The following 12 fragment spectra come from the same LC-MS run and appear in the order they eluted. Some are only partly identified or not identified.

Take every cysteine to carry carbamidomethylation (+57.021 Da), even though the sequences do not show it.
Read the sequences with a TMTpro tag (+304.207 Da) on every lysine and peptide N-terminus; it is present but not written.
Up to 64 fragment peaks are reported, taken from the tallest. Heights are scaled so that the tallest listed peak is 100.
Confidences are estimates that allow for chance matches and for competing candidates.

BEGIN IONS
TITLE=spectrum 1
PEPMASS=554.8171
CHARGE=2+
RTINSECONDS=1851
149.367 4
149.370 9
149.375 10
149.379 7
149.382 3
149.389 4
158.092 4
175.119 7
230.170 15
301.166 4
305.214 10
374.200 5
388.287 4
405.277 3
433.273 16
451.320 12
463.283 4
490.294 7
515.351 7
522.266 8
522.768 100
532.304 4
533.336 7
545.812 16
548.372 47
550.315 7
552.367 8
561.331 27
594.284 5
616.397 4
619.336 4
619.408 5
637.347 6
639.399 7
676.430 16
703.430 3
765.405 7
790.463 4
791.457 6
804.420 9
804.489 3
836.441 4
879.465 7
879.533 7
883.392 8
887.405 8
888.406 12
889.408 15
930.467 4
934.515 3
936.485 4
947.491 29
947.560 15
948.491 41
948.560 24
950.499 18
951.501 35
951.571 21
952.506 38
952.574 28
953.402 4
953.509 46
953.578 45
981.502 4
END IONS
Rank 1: PITSSSGR
Assignment confidence: 0.70
Neutral mass: 1107.620 Da
Ion assignments: [(158.09, "y1-NH3"), (175.12, "y1"), (305.21, "whole tag"), (515.35, "b2"), (545.81, "precursor-H2O^2"), (594.28, "y6"), (616.40, "b3"), (703.43, "b4"), (790.46, "b5"), (934.52, "b7")]

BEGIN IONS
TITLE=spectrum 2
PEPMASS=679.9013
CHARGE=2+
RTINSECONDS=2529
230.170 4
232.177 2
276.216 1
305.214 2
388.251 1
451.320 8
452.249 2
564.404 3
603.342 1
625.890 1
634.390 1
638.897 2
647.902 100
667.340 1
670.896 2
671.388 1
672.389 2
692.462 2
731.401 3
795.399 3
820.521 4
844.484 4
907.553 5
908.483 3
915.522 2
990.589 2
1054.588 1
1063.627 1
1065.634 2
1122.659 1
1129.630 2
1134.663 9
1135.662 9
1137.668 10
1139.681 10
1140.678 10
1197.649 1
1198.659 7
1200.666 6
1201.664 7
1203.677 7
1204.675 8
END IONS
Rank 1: M[+15.9949]SGAQIK
Assignment confidence: 0.75
Neutral mass: 1357.788 Da
Ion assignments: [(305.21, "whole tag"), (451.32, "y1"), (452.25, "b1"), (564.40, "y2"), (603.34, "b4-CH4SO"), (647.90, "precursor-CH4SO^2"), (667.34, "b4"), (670.90, "precursor-H2O^2"), (671.39, "precursor-NH3^2"), (692.46, "y3"), (731.40, "b5-CH4SO"), (795.40, "b5"), (820.52, "y5"), (844.48, "b6-CH4SO"), (907.55, "y6"), (908.48, "b6")]

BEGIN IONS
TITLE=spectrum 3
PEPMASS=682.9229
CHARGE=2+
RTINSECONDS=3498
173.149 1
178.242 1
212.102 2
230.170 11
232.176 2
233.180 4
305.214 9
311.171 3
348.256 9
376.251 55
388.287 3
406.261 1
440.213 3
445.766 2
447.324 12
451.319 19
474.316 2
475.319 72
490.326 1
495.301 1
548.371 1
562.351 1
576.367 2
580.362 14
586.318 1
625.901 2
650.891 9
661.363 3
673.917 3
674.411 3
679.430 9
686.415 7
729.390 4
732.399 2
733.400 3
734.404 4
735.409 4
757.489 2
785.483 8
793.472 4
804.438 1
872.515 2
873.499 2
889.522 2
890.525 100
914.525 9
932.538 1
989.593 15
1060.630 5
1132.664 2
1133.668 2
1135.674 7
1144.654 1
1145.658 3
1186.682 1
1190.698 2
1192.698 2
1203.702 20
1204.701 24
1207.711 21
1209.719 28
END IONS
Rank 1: AVPNVEK
Assignment confidence: 0.99
Share of listed intensity explained: 66%
Protein: SLC35A4 upstream open reading frame protein (SLC35A4, L0R6Q1)
Residues: 83-89
Neutral mass: 1363.831 Da
Ion assignments: [(212.10, "PN internal"), (305.21, "whole tag"), (311.17, "VPN internal"), (348.26, "a1"), (376.25, "b1"), (440.21, "PNVE internal"), (445.77, "y5^2"), (447.32, "a2"), (451.32, "y1"), (475.32, "b2"), (495.30, "y6^2"), (562.35, "y2-H2O"), (580.36, "y2"), (673.92, "precursor-H2O^2"), (674.41, "precursor-NH3^2"), (679.43, "y3"), (686.42, "b4"), (757.49, "a5"), (785.48, "b5"), (793.47, "y4"), (872.52, "y5-H2O"), (873.50, "y5-NH3"), (890.53, "y5"), (914.53, "b6"), (989.59, "y6")]

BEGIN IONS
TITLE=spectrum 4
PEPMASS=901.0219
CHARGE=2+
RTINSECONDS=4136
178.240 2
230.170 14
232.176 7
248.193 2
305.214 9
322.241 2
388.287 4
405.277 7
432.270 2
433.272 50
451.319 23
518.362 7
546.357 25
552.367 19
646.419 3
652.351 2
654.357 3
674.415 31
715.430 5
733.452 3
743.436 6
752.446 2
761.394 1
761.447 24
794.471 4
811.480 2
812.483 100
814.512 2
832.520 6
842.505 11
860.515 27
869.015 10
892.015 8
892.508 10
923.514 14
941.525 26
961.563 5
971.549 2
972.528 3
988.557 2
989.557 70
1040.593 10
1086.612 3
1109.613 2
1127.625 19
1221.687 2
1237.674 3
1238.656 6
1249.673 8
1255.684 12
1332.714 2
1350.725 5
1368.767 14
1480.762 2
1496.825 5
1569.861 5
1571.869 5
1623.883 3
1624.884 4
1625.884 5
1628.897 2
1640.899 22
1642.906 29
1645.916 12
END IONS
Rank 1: QIQSVEPYTK
Assignment confidence: 0.99
Share of listed intensity explained: 80%
Protein: Signal transducer and activator of transcription 3 (STAT3, P40763)
Residues: 633-642
Neutral mass: 1800.029 Da
Ion assignments: [(305.21, "whole tag"), (405.28, "a1"), (433.27, "b1"), (451.32, "y1"), (518.36, "a2"), (546.36, "b2"), (552.37, "y2"), (646.42, "a3"), (674.42, "b3"), (715.43, "y3"), (733.45, "a4"), (743.44, "b4-H2O"), (761.45, "b4"), (794.47, "y4-H2O"), (812.48, "y4"), (832.52, "a5"), (842.51, "b5-H2O"), (860.52, "b5"), (892.02, "precursor-H2O^2"), (892.51, "precursor-NH3^2"), (923.51, "y5-H2O"), (941.53, "y5"), (961.56, "a6"), (971.55, "b6-H2O"), (972.53, "b6-NH3"), (989.56, "b6"), (1040.59, "y6"), (1086.61, "b7"), (1109.61, "y7-H2O"), (1127.63, "y7"), (1237.67, "y8-H2O"), (1238.66, "y8-NH3"), (1249.67, "b8"), (1255.68, "y8"), (1332.71, "b9-H2O"), (1350.73, "b9"), (1368.77, "y9")]

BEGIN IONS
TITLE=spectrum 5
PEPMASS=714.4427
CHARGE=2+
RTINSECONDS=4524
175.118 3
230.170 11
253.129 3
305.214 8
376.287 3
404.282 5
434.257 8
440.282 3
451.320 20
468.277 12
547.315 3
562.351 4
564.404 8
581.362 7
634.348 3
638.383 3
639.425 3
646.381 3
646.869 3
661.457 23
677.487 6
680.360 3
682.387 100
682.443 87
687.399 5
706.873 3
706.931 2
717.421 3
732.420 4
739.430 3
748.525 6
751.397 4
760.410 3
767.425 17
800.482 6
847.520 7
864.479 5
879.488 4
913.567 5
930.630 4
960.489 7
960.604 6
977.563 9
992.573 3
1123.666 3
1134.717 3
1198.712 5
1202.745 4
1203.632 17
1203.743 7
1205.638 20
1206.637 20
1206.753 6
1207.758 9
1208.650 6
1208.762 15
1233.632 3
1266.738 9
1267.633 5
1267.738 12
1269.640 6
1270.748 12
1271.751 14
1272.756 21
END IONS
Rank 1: YLGEPIK
Assignment confidence: 0.85
Share of listed intensity explained: 21%
Neutral mass: 1426.871 Da
Ion assignments: [(305.21, "whole tag"), (440.28, "a1"), (451.32, "y1"), (468.28, "b1"), (564.40, "y2"), (581.36, "b2"), (638.38, "b3"), (661.46, "y3"), (739.43, "a4"), (767.43, "b4"), (847.52, "y5"), (864.48, "b5"), (960.60, "y6"), (977.56, "b6")]

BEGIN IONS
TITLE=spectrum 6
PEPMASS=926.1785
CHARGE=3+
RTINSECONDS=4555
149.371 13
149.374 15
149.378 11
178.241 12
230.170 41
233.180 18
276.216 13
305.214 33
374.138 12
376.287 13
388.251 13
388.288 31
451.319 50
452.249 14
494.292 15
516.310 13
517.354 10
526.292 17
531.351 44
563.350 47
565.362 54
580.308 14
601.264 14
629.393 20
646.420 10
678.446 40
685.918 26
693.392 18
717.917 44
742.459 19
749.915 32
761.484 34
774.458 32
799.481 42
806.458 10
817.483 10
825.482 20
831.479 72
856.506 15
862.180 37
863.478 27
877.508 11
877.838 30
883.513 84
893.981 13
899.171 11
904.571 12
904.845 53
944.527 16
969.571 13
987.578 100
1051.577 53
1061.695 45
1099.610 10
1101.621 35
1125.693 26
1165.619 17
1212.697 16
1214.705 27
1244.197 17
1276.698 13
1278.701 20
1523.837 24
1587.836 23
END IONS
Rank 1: M[+31.9898]QLKPMEINPEM[+15.9949]LNK
Assignment confidence: 0.60
Next best: MQLKPM[+31.9898]EINPEM[+15.9949]LNK - 0.25
The peaks do not settle the modification site.
Protein: Ubiquitin carboxyl-terminal hydrolase isozyme L1 (UCHL1, P09936)
Residues: 1-15
Neutral mass: 2775.514 Da
Ion assignments for the leading candidate: [(305.21, "whole tag"), (374.14, "PEM[+15.9949] internal"), (451.32, "y1"), (494.29, "y6-CH4SO^2"), (526.29, "y6^2"), (565.36, "y2"), (601.26, "PEM[+15.9949]LN internal"), (678.45, "y3"), (749.92, "b7^2"), (761.48, "y4-CH4SO"), (806.46, "b8^2"), (825.48, "y4"), (863.48, "b9^2"), (904.85, "precursor-CH4SO^3"), (987.58, "y6-CH4SO"), (1051.58, "y6"), (1101.62, "y7-CH4SO"), (1165.62, "y7"), (1214.71, "y8-CH4SO"), (1278.70, "y8")]

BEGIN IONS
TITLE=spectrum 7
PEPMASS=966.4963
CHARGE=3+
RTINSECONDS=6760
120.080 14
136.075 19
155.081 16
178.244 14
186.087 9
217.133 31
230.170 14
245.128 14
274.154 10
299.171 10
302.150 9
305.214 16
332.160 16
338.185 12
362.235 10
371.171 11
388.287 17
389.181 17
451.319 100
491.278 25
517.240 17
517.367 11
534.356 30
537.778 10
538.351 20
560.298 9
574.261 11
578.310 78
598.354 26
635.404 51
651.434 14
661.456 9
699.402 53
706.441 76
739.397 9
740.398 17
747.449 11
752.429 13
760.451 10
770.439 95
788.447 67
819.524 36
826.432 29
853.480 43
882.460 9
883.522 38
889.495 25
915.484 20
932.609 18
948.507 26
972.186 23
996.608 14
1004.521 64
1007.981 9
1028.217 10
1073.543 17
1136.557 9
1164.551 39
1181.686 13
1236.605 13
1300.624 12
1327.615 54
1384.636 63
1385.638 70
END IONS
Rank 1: GESPLTDCYGPFSGQLIATM[+15.9949]K via the M+1 peak
Assignment confidence: 0.99
Share of listed intensity explained: 76%
Protein: Elongation factor-like GTPase 1 (EFL1, Q7Z2Z2)
Residues: 946-966
Neutral mass: 2896.467 Da (M+1 peak)
Ion assignments: [(120.08, "immonium F"), (136.08, "immonium Y"), (155.08, "GP internal"), (186.09, "GQ internal"), (217.13, "PF-CO internal"), (245.13, "PF internal"), (299.17, "GQL internal"), (302.15, "GPF internal"), (305.21, "whole tag"), (332.16, "PFS internal"), (362.24, "b1"), (389.18, "GPFS internal"), (451.32, "y1"), (491.28, "b2"), (517.24, "PFSGQ internal"), (534.36, "y2-CH4SO"), (560.30, "b3-H2O"), (578.31, "b3"), (598.35, "y2"), (635.40, "y3-CH4SO"), (699.40, "y3"), (706.44, "y4-CH4SO"), (752.43, "y4-H2O"), (760.45, "a5"), (770.44, "y4"), (788.45, "b5"), (819.52, "y5-CH4SO"), (883.52, "y5"), (889.50, "b6"), (932.61, "y6-CH4SO"), (996.61, "y6"), (1004.52, "b7"), (1136.56, "a8"), (1164.55, "b8"), (1181.69, "y8"), (1327.62, "b9"), (1384.64, "b10"), (1385.64, "b10 iso1")]

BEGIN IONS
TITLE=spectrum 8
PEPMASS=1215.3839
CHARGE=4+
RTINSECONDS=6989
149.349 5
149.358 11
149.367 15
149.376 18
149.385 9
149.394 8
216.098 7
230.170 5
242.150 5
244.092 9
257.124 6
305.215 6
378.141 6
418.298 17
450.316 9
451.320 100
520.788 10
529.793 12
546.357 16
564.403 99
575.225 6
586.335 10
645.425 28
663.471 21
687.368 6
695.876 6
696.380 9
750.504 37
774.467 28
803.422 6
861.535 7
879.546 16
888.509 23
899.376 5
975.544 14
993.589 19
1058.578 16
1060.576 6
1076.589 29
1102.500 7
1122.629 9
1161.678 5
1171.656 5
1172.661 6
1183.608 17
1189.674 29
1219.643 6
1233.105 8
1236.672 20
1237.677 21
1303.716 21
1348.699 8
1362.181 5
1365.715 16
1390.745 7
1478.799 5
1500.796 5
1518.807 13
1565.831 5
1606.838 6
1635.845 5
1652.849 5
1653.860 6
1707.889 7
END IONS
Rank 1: LQVENSTLNSQSTSLM[+15.9949]NQNAQLLIQQSSLENENESVIK via the M+2 peak
Assignment confidence: 0.90
Share of listed intensity explained: 76%
Protein: Girdin (CCDC88A, Q3V6T2)
Residues: 1107-1144
Neutral mass: 4857.506 Da (M+2 peak)
Ion assignments: [(216.10, "SQ internal"), (242.15, "QL internal"), (244.09, "EN internal"), (257.12, "QQ internal"), (305.22, "whole tag"), (418.30, "b1"), (451.32, "y1"), (546.36, "b2"), (564.40, "y2"), (645.43, "b3"), (663.47, "y3"), (750.50, "y4"), (774.47, "b4"), (861.54, "y5-H2O"), (879.55, "y5"), (888.51, "b5"), (975.54, "b6"), (993.59, "y6"), (1058.58, "b7-H2O"), (1076.59, "b7"), (1122.63, "y7"), (1161.68, "a8"), (1171.66, "b8-H2O"), (1172.66, "b8-H2O iso1"), (1189.67, "b8"), (1219.64, "y8-NH3"), (1236.67, "y8"), (1237.68, "y8 iso1"), (1303.72, "b9"), (1348.70, "y9-NH3"), (1365.72, "y9"), (1390.75, "b10"), (1478.80, "y10"), (1500.80, "b11-H2O"), (1518.81, "b11"), (1565.83, "y11"), (1635.85, "y12-NH3")]

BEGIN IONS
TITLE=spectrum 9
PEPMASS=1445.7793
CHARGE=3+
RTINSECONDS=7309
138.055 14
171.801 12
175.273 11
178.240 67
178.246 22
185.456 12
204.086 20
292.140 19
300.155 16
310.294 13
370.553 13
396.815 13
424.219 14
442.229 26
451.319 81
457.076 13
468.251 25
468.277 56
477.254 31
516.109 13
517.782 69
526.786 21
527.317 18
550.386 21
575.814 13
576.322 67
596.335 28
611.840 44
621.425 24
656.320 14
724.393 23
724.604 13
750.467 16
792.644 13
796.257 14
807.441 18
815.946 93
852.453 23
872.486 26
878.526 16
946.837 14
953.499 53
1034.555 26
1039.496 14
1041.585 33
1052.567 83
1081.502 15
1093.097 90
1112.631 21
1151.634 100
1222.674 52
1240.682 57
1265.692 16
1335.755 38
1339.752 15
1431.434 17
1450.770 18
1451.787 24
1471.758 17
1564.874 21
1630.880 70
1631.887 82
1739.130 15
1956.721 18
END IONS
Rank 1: YQQQTVVAIDLAGDETIPGSSLLPGHVQAYQEAVK via the M+1 peak
Assignment confidence: 0.99
Share of listed intensity explained: 63%
Protein: Adenosine deaminase (ADA, P00813)
Residues: 172-206
Neutral mass: 4334.316 Da (M+1 peak)
Ion assignments: [(292.14, "PGH internal"), (300.16, "AID internal"), (442.23, "PGSSL internal"), (451.32, "y1"), (468.28, "b1"), (550.39, "y2"), (596.34, "b2"), (611.84, "y8-H2O^2"), (621.43, "y3"), (724.39, "b3"), (750.47, "y4"), (815.95, "y12^2"), (852.45, "b4"), (872.49, "y13^2"), (878.53, "y5"), (953.50, "b5"), (1034.56, "b6-H2O"), (1041.59, "y6"), (1052.57, "b6"), (1093.10, "y18^2"), (1112.63, "y7"), (1151.63, "b7"), (1222.67, "b8"), (1240.68, "y8"), (1335.76, "b9"), (1339.75, "y9"), (1630.88, "y12"), (1631.89, "y12 iso1")]

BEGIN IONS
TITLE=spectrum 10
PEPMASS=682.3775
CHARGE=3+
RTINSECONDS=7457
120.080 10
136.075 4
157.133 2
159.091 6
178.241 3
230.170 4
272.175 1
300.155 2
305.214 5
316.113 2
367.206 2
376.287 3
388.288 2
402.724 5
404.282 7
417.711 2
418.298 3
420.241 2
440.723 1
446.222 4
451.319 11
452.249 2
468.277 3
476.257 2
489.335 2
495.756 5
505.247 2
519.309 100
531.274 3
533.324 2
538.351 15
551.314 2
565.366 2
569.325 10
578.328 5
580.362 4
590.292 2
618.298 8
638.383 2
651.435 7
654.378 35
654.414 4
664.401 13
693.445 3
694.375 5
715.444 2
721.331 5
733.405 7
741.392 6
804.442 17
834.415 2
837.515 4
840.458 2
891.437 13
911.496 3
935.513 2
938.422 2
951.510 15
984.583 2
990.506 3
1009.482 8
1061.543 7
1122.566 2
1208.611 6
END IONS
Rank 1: N[+0.9840]GEDLGVAFWISK
Assignment confidence: 0.99
Share of listed intensity explained: 51%
Protein: Heterogeneous nuclear ribonucleoprotein U-like protein 2 (HNRNPUL2, Q1KMD3)
Residues: 379-391
Neutral mass: 2044.111 Da
Ion assignments: [(120.08, "immonium F"), (159.09, "immonium W"), (305.21, "whole tag"), (420.24, "b1"), (451.32, "y1"), (519.31, "y6-H2O^2"), (538.35, "y2"), (651.44, "y3"), (721.33, "b4"), (804.44, "y12-H2O^2"), (834.42, "b5"), (837.52, "y4"), (891.44, "b6"), (984.58, "y5"), (990.51, "b7"), (1061.54, "b8"), (1208.61, "b9")]

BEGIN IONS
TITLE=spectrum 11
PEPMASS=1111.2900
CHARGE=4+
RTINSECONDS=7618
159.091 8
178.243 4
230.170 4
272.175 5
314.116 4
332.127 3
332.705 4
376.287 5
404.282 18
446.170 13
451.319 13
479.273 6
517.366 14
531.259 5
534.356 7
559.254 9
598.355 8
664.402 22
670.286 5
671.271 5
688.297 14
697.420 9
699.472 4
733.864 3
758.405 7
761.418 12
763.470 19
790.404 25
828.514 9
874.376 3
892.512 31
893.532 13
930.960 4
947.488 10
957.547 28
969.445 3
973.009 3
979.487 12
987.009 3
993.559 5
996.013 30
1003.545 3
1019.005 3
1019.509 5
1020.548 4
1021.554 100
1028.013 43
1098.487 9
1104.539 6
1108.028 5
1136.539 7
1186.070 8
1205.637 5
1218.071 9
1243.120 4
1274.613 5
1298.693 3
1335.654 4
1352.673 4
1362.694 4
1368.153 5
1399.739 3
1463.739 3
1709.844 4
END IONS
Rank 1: VLM[+31.9898]VEEPSMNLEWLYGCPPPYHTFEEPVYM[+15.9949]K
Assignment confidence: 0.65
Next best: VLMVEEPSM[+31.9898]NLEWLYGCPPPYHTFEEPVYM[+15.9949]K - 0.25
The peaks do not settle the modification site.
Protein: Cytochrome c oxidase subunit 1 (MT-CO1, P00395)
Residues: 482-512
Neutral mass: 4441.131 Da
Ion assignments for the leading candidate: [(159.09, "immonium W"), (376.29, "a1"), (404.28, "b1"), (451.32, "y1"), (479.27, "y5^2"), (517.37, "b2"), (534.36, "y2-CH4SO"), (598.36, "y2"), (697.42, "y3-CH4SO"), (761.42, "y3"), (930.96, "y12^2"), (947.49, "y13-CH4SO^2"), (957.55, "y5"), (979.49, "y13^2"), (996.01, "y14-CH4SO^2"), (1019.01, "y14-H2O^2"), (1019.51, "y14-NH3^2"), (1028.01, "y14^2"), (1104.54, "y16-CH4SO^2"), (1108.03, "y15^2"), (1136.54, "y16^2"), (1186.07, "y17-CH4SO^2"), (1218.07, "y17^2"), (1274.61, "y18^2"), (1298.69, "y8-CH4SO"), (1352.67, "b9"), (1362.69, "y8"), (1399.74, "y9-CH4SO"), (1463.74, "y9")]

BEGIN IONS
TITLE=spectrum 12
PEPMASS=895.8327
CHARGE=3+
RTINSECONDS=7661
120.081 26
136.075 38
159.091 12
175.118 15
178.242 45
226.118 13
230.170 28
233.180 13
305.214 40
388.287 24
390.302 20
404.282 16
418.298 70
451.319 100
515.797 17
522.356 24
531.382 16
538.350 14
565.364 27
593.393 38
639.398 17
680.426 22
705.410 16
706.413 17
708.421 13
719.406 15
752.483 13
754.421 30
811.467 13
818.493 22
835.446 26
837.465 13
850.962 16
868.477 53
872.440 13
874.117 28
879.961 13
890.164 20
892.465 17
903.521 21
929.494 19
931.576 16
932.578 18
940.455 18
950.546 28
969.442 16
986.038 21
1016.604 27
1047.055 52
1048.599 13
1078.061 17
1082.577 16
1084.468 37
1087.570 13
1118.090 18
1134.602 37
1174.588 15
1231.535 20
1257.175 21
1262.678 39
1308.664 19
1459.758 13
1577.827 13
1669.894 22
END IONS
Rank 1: ILNNSGLPITSAIDLEDAAK plus a sodium ion in place of a proton (+21.982 Da), site not determined
Assignment confidence: 0.90
Protein: Succinate--CoA ligase [GDP-forming] subunit beta, mitochondrial (SUCLG2, Q96I99)
Residues: 404-423
Neutral mass: 2684.476 Da
Ion assignments: [(305.21, "whole tag"), (390.30, "a1"), (418.30, "b1"), (451.32, "y1"), (522.36, "y2"), (531.38, "b2"), (593.39, "y3"), (708.42, "y4"), (835.45, "y13^2"), (837.47, "y5"), (890.16, "precursor-NH3^3"), (903.52, "b6"), (950.55, "y6"), (1016.60, "b7"), (1078.06, "y18^2"), (1134.60, "y19^2"), (1459.76, "y11"), (1669.89, "y13")]

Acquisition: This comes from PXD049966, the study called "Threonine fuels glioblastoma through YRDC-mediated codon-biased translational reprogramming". The sample analysed here came from Homo sapiens. Proteins were proteolysed with trypsin. For these measurements the instrument was Orbitrap Fusion Lumos and fragmentation was done by HCD.